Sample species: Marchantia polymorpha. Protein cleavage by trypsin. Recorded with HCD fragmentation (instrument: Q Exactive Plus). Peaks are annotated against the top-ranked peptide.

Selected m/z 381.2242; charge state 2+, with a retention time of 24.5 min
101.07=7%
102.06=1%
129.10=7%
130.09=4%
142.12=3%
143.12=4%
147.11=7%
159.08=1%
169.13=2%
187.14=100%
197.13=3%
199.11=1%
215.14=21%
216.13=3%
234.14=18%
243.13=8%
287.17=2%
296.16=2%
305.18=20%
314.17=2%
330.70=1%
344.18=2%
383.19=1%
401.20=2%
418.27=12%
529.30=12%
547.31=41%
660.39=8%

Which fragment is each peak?
y1 +K at 147.11 | y2 +S at 234.14 | y3 +A at 305.18 | y4 +I at 418.27 | y5 +E at 547.31 | y6 +L at 660.39 | y6²⁺ at 330.70 | b2 +TL at 215.14 | b3 +E at 344.18 | y1-H2O at 129.10 | y1-NH3 at 130.09 | y2-H2O at 216.13 | y3-H2O at 287.17 | y5-H2O at 529.30 | b2-H2O at 197.13 | a2 at 187.14 | int AS at 159.08 | int LE at 243.13 | int EIA-H2O at 296.16 | int EIA at 314.17 | int EIAS at 401.20 | imm. E at 102.06

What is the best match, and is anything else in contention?
TLEIASK, near certain, 98%